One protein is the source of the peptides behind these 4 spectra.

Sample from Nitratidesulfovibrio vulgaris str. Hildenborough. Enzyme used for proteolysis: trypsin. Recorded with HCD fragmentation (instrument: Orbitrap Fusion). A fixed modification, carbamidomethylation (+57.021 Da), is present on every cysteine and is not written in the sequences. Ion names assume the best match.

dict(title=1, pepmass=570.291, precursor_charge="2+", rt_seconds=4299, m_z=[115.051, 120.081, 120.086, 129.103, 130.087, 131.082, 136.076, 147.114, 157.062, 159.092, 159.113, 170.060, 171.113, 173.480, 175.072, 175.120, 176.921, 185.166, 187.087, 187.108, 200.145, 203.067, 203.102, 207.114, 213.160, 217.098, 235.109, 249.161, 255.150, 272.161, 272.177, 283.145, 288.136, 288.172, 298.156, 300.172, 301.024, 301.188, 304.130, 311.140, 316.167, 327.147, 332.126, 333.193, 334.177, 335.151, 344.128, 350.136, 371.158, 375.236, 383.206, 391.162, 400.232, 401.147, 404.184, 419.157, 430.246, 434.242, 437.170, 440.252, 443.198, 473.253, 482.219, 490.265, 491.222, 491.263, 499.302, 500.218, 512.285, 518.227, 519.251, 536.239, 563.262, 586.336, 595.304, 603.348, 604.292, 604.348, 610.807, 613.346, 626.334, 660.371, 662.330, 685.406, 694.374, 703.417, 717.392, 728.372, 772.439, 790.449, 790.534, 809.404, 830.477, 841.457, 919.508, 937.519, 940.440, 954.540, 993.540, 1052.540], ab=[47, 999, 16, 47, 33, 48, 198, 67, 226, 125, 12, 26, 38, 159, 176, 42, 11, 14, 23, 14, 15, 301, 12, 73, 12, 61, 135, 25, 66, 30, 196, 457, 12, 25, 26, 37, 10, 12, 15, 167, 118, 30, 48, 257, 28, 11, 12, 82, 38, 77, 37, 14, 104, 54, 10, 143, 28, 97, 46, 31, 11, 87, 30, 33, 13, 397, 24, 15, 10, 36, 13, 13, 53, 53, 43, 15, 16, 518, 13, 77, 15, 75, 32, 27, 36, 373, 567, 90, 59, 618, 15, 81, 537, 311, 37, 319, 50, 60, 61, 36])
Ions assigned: 147.11 y1 +K; 333.19 y2 +W; 434.24 y3 +T; 491.26 y4 +G; 604.35 y5 +I; 703.42 y6 +V; 790.45 y7 +S; 937.52 y8 +F; 1052.54 y9 +D; 203.07 b2 +SD; 350.14 b3 +F; 437.17 b4 +S; 536.24 b5 +V; 129.10 y1-H2O; 130.09 y1-NH3; 316.17 y2-NH3; 473.25 y4-H2O; 586.34 y5-H2O; 685.41 y6-H2O; 772.44 y7-H2O; 919.51 y8-H2O; 332.13 b3-H2O; 419.16 b4-H2O; 518.23 b5-H2O; 175.07 a2; 159.11 SV-CO internal; 171.11 IG internal; 185.17 VI-CO internal; 187.11 SV internal; 207.11 FS-CO internal; 213.16 VI internal; 217.10 FS-H2O internal; 235.11 FS internal; 272.16 IGT internal; 288.14 TW internal; 334.18 FSV internal; 120.08 immonium F; 159.09 immonium W
Ranking:
1) SDFSVIGTWK, probability 0.99

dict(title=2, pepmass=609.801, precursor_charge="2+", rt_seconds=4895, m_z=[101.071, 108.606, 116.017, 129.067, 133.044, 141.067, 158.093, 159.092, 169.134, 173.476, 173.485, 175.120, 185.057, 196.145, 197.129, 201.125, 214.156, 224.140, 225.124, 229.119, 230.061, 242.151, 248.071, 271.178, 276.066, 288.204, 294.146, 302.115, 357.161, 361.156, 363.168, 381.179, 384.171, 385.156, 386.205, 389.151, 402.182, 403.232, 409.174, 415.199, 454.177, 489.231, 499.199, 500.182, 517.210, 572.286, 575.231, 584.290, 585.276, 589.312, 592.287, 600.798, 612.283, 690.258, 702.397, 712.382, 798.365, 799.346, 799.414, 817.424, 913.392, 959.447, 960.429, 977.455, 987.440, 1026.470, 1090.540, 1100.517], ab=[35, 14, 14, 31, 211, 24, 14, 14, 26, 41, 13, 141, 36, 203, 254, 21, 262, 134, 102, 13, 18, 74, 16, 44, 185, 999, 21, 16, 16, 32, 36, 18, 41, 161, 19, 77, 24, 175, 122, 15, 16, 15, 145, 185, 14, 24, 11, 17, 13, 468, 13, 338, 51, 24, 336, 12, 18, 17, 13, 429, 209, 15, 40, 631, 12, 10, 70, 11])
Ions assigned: 175.12 y1 +R; 288.20 y2 +L; 403.23 y3 +D; 589.31 y4 +W; 702.40 y5 +I; 817.42 y6 +D; 977.46 y7 +C; 489.23 y7++; 1090.54 y8 +L; 242.15 b2 +QL; 402.18 b3 +C; 517.21 b4 +D; 158.09 y1-NH3; 271.18 y2-NH3; 386.21 y3-NH3; 572.29 y4-NH3; 799.41 y6-H2O; 959.45 y7-H2O; 960.43 y7-NH3; 224.14 b2-H2O; 225.12 b2-NH3; 384.17 b3-H2O; 385.16 b3-NH3; 499.20 b4-H2O; 500.18 b4-NH3; 612.28 b5-H2O; 798.37 b6-H2O; 799.35 b6-NH3; 913.39 b7-H2O; 1026.47 b8-H2O; 101.07 a1; 214.16 a2; 600.80 parent-H2O++; 201.13 DI-CO internal; 229.12 DI internal; 248.07 CD-CO internal; 276.07 CD internal; 302.12 WD internal; 389.15 LCD internal; 415.20 DIW internal; 575.23 CDIW internal; 133.04 immonium C(cam); 159.09 immonium W
Ranking:
1) QLCDIWDLR, probability 0.99

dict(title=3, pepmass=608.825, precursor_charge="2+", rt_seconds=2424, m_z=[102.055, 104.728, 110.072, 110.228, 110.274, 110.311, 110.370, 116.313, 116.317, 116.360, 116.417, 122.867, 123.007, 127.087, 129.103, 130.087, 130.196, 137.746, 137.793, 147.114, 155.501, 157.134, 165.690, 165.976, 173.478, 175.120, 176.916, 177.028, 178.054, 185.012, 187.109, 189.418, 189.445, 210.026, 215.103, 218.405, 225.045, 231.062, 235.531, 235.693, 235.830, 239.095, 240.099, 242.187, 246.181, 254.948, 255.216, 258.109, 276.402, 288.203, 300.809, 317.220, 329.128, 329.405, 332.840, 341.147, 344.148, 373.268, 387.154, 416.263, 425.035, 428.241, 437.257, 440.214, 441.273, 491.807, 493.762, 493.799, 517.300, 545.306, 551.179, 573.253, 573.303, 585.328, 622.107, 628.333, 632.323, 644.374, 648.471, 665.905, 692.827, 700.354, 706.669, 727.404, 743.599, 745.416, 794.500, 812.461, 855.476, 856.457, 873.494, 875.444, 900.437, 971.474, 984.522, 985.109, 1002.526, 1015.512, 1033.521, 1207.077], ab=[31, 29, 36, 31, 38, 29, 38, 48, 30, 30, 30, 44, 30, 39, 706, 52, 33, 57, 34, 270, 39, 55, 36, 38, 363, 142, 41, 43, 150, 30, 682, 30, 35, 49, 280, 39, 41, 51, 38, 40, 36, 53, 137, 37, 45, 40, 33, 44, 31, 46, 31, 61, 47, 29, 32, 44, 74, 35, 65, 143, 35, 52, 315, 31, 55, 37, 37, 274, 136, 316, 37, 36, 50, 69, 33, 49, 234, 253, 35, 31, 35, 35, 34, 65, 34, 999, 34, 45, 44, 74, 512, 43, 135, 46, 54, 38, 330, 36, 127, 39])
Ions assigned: 147.11 y1 +K; 246.18 y2 +V; 317.22 y3 +A; 517.30 y5 +AE; 632.32 y6 +D; 745.42 y7 +I; 437.26 y8++ +K; 493.80 y9++ +I; 231.06 b2 +DD; 344.15 b3 +I; 585.33 b5 +KI; 700.35 b6 +D; 900.44 b8 +AE; 971.47 b9 +A; 129.10 y1-H2O; 130.09 y1-NH3; 727.40 y7-H2O; 387.15 DAEA internal; 102.06 immonium E
Ranking:
1) DDIKIDAEAVK, probability 0.99
Probable second peptide in the scan: DVEQTVEQIR/2 at m/z 608.81, with 175.12 y1; 215.10 b2; 288.20 y2; 416.26 y3; 545.31 y4; 573.25 b5; 644.37 y5; 1002.53 y8

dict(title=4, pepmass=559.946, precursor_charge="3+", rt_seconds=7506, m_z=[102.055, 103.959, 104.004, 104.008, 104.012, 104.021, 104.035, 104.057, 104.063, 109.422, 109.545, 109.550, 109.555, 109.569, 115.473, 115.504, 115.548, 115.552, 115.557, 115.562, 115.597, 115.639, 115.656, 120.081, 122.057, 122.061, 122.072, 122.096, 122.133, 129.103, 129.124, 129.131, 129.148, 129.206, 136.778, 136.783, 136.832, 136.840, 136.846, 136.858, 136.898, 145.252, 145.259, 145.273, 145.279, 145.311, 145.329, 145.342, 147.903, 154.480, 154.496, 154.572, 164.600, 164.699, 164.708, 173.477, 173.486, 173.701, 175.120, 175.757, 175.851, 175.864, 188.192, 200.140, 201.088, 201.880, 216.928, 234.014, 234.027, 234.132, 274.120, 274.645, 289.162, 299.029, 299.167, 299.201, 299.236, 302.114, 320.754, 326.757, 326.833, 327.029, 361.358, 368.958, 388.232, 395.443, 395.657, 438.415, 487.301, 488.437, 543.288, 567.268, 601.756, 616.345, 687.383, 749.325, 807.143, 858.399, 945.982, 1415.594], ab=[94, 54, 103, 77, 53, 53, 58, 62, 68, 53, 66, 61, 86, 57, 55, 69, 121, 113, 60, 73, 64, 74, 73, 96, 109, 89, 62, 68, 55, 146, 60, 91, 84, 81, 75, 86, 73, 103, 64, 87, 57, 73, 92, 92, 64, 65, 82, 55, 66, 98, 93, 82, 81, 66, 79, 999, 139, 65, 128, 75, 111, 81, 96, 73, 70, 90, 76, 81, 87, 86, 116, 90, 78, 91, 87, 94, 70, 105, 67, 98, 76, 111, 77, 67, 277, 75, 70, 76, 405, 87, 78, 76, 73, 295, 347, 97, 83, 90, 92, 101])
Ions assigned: 175.12 y1 +R; 289.16 y2 +N; 388.23 y3 +V; 487.30 y4 +V; 616.35 y5 +E; 687.38 y6 +A; 302.11 b2 +DW; 749.33 b6; 274.12 a2; 102.06 immonium E; 120.08 immonium F
Ranking:
1) DWGKFDIEAEVVNR, probability 0.99

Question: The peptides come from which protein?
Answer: Sulfite reductase, dissimilatory-type subunit alpha (dsvA, P45574).

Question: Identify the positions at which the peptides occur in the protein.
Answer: QLCDIWDLR (117-125), SDFSVIGTWK (232-241), DDIKIDAEAVK (242-252), DWGKFDIEAEVVNR (270-283).

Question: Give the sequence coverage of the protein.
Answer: 10%, that is 44 of 437 residues.